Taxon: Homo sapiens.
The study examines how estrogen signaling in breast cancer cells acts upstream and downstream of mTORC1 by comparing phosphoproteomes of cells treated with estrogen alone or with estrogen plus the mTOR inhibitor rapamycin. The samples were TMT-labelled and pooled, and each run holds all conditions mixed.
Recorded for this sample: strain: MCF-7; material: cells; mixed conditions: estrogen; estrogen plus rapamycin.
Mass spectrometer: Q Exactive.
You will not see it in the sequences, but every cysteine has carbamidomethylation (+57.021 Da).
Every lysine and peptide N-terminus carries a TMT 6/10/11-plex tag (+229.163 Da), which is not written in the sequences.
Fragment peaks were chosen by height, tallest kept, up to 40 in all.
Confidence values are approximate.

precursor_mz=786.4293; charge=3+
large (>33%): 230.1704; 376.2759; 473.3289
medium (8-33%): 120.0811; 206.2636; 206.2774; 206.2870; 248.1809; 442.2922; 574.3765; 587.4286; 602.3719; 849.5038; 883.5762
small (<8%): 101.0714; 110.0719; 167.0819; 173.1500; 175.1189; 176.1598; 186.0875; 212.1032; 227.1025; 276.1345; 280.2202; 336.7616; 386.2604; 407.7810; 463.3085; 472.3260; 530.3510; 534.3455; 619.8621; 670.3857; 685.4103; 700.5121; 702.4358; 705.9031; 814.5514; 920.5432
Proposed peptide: KLNS(ph)PEETAFQTPK
Match confidence: 0.99
Monoisotopic mass: 2356.2648 Da; Mass error: +0.5 ppm; Backbone bonds with an ion: 9 of 13; Source protein: Nucleoporin NDC1 (NDC1, Q9BTX1); Position in protein: 403-416; Taxon: Homo sapiens; Observed mass: 2356.266 Da; Stretches of unproven order: S4-T8
Marked peaks:
y2 473.33
tag ion 230.17
y1 376.28
b4-H3PO4²⁺ 442.29
y3 574.38
immonium F 120.08
y5 849.50
b4-H3PO4 883.58
b1 587.43
y4-NH3 685.41
internal PE 227.10
y4 702.44
immonium Q 101.07
b8-H3PO4²⁺ 670.39
b3²⁺ 407.78
b3 814.55
y6 920.54
internal FQ 276.13
b7-H3PO4²⁺ 619.86
b2 700.51
b9-H3PO4²⁺ 705.90